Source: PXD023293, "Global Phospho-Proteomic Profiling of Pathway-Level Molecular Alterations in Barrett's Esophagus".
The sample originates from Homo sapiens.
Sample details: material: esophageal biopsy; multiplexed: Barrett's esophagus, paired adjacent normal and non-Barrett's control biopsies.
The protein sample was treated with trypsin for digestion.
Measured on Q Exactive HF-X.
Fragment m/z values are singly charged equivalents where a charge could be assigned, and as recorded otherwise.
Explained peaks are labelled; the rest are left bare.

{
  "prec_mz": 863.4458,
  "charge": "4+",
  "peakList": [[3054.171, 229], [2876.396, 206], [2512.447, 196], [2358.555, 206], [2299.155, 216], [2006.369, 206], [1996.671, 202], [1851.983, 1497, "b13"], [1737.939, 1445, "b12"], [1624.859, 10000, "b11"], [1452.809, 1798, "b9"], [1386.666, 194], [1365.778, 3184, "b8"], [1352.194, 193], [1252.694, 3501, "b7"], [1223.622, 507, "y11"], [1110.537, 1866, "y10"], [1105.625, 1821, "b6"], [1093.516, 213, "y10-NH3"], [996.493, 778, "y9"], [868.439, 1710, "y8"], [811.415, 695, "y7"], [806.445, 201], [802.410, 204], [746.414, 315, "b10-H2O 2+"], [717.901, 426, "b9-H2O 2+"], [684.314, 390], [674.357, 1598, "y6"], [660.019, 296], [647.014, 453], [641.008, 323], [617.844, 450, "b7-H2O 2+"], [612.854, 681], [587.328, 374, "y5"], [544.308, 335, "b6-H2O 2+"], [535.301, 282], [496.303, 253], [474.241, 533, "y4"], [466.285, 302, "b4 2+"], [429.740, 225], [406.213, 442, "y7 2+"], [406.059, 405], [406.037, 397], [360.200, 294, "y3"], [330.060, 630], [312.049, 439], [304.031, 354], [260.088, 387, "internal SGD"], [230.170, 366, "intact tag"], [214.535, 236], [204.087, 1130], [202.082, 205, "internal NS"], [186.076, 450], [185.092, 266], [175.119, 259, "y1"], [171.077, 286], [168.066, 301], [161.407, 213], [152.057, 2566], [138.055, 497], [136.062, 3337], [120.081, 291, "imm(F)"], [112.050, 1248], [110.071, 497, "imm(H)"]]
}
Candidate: [+229.1629]-K[+229.1629]QSESSFISGDINSTSTLNQGHSLNNAR 0.99
Molecular formula: C138[13C]8H238N42[15N]2O52; Mass error: +0.0 ppm; Share of listed intensity explained: 67%; Bonds covered: 18 of 27; Measured neutral mass: 3449.754 Da